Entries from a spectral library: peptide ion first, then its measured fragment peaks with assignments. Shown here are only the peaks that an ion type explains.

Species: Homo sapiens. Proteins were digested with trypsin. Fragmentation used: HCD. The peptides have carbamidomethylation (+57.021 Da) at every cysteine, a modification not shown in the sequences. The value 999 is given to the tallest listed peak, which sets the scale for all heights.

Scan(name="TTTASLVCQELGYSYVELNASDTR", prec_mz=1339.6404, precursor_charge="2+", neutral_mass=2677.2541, masses=[276.168, 286.142, 357.175, 418.140, 478.227, 549.265, 557.295, 575.304, 656.360, 663.307, 674.380, 776.394, 905.433, 1004.512, 1091.493, 1167.572, 1254.597, 1417.658, 1474.686, 1587.765, 1716.812, 1844.869, 1987.862, 2004.905, 2103.939], heights=[587, 48, 49, 71, 204, 220, 264, 115, 234, 471, 76, 363, 653, 262, 102, 391, 999, 302, 997, 458, 351, 212, 81, 594, 192], assignment=["y2", "b3-H2O", "b4-H2O", "int CQE", "y4", "y5", "b6-H2O", "b6", "b7-H2O", "y6", "b7", "y7", "y8", "y9", "b10", "y10", "y11", "y12", "y13", "y14", "y15", "y16", "y17-NH3", "y17", "y18"])
ID confidence: high, 99%

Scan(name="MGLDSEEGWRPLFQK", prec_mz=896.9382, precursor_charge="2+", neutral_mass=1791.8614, masses=[101.071, 104.053, 120.081, 129.102, 130.087, 147.113, 189.070, 257.161, 258.145, 275.172, 302.154, 417.181, 422.240, 632.378, 688.852, 746.368, 788.480, 802.905, 803.403, 831.417, 887.932, 888.431, 974.558, 1031.579, 1160.622, 1161.496, 1289.667, 1376.701, 1491.721, 1518.708], heights=[254, 297, 458, 560, 293, 641, 667, 322, 500, 284, 339, 515, 417, 814, 586, 282, 476, 295, 466, 612, 413, 538, 263, 999, 731, 587, 375, 551, 599, 391], assignment=["Q immonium", "M immonium", "F immonium", "y1-H2O", "y1-NH3", "y1", "b2", "y2-H2O", "y2-NH3", "y2", "b3", "b4", "y3", "y5", "y11²⁺", "y12²⁺", "y6", "y13²⁺", "y13²⁺ iso1", "y14²⁺", "precursor-H2O²⁺", "precursor-NH3²⁺", "y7", "y8", "y9", "b10", "y10", "y11", "y12", "b13"])
ID confidence: high, 99%

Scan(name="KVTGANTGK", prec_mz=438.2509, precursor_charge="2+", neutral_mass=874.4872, masses=[129.102, 130.086, 147.113, 204.134, 210.160, 211.143, 228.171, 305.183, 344.158, 402.199, 419.227, 429.247, 429.741, 490.268, 547.285, 630.319, 631.310, 648.331, 729.389, 730.381, 747.399], heights=[999, 26, 35, 35, 25, 24, 48, 119, 49, 36, 41, 97, 121, 40, 175, 50, 43, 980, 40, 33, 374], assignment=["y1-H2O", "y1-NH3", "y1", "y2", "b2-H2O", "b2-NH3", "b2", "y3", "int TGAN", "y4-NH3", "y4", "precursor-H2O²⁺", "precursor-NH3²⁺", "y5", "y6", "y7-H2O", "y7-NH3", "y7", "b8", "y8-NH3", "y8"])
ID confidence: high, 99%

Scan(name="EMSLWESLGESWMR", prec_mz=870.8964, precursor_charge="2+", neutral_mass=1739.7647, masses=[159.093, 173.129, 175.120, 201.124, 233.097, 243.081, 261.092, 300.173, 306.161, 316.131, 330.114, 348.124, 387.204, 433.214, 443.198, 461.209, 492.241, 516.251, 579.274, 629.278, 647.289, 708.317, 765.339, 878.424, 965.457, 1076.490, 1094.500, 1280.581, 1393.666, 1480.699], heights=[353, 102, 174, 87, 296, 128, 207, 87, 119, 202, 579, 299, 63, 60, 271, 65, 105, 83, 413, 209, 87, 148, 957, 335, 996, 135, 999, 790, 99, 127], assignment=["W immonium", "int SL-CO", "y1", "int SL", "a2", "b2-H2O", "b2", "int LW", "y2", "int WE", "b3-H2O", "b3", "int SLW", "a4", "b4-H2O", "b4", "y3", "int SLWE", "y4", "b5-H2O", "b5", "y5", "y6", "y7", "y8", "y9-H2O", "y9", "y10", "y11", "y12"])
ID confidence: high, 99%

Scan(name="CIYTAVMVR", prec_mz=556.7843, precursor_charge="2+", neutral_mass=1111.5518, masses=[86.097, 133.043, 136.076, 175.119, 246.127, 274.122, 388.202, 405.229, 504.298, 575.335, 676.381, 821.438, 839.446], heights=[191, 104, 97, 93, 999, 186, 24, 39, 59, 101, 209, 27, 511], assignment=["L/I immonium", "a1", "Y immonium", "y1", "a2", "b2", "y3-NH3", "y3", "y4", "y5", "y6", "y7-H2O", "y7"])
ID confidence: high, 99%

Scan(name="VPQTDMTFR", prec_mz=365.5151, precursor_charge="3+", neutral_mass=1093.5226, masses=[101.071, 104.053, 120.081, 158.092, 169.134, 175.119, 197.129, 198.123, 226.119, 305.161, 322.187, 325.187, 327.166, 408.225, 423.235, 426.232, 442.193, 523.252, 536.266, 541.262, 554.276, 752.340], heights=[103, 465, 181, 141, 90, 660, 108, 70, 289, 106, 712, 68, 101, 66, 999, 68, 473, 69, 106, 436, 209, 96], assignment=["Q immonium", "M immonium", "F immonium", "y1-NH3", "a2", "y1", "b2", "int PQ-CO", "int PQ", "y2-NH3", "y2", "b3", "int PQT", "b4-H2O", "y3", "b4", "int PQTD", "b5-H2O", "y4-H2O", "b5", "y4", "y6-H2O"])
ID confidence: high, 98%